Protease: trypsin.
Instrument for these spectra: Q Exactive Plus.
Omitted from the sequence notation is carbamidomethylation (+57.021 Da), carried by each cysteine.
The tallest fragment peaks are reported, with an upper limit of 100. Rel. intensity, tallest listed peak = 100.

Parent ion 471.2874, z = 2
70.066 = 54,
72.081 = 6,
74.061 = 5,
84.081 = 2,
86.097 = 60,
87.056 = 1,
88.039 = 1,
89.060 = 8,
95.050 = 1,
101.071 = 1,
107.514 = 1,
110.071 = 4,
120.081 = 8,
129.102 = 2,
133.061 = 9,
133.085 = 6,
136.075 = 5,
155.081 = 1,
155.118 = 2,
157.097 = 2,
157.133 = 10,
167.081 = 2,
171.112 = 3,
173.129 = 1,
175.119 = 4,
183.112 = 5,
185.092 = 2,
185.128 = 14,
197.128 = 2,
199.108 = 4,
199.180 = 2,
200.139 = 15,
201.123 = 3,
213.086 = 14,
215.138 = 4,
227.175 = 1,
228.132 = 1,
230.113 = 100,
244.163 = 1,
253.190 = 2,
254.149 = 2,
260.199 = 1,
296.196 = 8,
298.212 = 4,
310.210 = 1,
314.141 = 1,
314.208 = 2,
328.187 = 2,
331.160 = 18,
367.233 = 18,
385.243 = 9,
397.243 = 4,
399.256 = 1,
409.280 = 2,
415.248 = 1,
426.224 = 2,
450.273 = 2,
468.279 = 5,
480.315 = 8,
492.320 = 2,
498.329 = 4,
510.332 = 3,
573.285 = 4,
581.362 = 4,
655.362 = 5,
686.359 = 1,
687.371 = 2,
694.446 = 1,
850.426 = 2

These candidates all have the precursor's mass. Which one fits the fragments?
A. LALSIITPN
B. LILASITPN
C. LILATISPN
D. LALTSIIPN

Answer: A

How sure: very high, 99%
Peak annotations: 70.07 imm P, 74.06 imm T, 86.10 imm L/I, 87.06 imm N, 133.06 y1, 157.13 a2, 171.11 int TP-CO, 173.13 int LS-CO, 183.11 int LS-H2O, 185.13 b2, 197.13 int IT-H2O, 199.11 int TP, 199.18 int II-CO, 201.12 int LS, 213.09 y2-NH3, 215.14 int IT, 227.18 int II, 230.11 y2, 296.20 int LSI-H2O, 298.21 b3, 314.21 int LSI, 331.16 y3, 367.23 b4-H2O, 385.24 b4, 480.32 b5-H2O, 498.33 b5, 694.45 b7-H2O